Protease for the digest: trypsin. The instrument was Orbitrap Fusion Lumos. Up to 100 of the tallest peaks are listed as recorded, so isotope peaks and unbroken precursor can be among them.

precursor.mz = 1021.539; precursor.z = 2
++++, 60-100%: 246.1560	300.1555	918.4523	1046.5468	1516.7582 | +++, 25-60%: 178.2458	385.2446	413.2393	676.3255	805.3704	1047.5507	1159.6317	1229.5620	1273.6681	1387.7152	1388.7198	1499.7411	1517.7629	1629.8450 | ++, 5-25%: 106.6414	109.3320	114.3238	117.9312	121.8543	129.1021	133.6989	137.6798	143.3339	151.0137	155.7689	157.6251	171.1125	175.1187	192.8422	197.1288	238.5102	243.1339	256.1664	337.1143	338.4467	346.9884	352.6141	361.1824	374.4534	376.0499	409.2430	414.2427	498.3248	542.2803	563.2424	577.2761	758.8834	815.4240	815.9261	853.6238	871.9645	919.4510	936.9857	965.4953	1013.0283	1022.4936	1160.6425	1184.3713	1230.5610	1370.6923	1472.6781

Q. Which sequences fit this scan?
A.
1. IGEIIENNIKLELSDDAR (confident)

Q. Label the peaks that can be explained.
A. 300.1555 = b(3) | 246.1560 = y(2) | 1046.5468 = y(9) | 918.4523 = y(8) | 1516.7582 = y(13) | 413.2393 = b(4) | 1387.7152 = y(12) | 1273.6681 = y(11) | 1388.7198 = y(12)+i | 1517.7629 = y(13)+i | 805.3704 = y(7) | 1159.6317 = y(10) | 676.3255 = y(6) | 1047.5507 = y(9)+i | 385.2446 = a(4) | 1629.8450 = y(14) | 1499.7411 = y(13)-NH3 | 361.1824 = y(3) | 1013.0283 = precursor-NH3²⁺ | 171.1125 = b(2) | 243.1339 = int(EI) | 815.4240 = y(14)²⁺ | 563.2424 = y(5) | 919.4510 = y(8)+i | 1370.6923 = y(12)-NH3 | 414.2427 = b(4)+i | 815.9261 = y(14)²⁺+i | 871.9645 = y(15)²⁺ | 175.1187 = y(1) | 758.8834 = y(13)²⁺ | 1160.6425 = y(10)+i

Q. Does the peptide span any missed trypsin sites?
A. 1, after K10.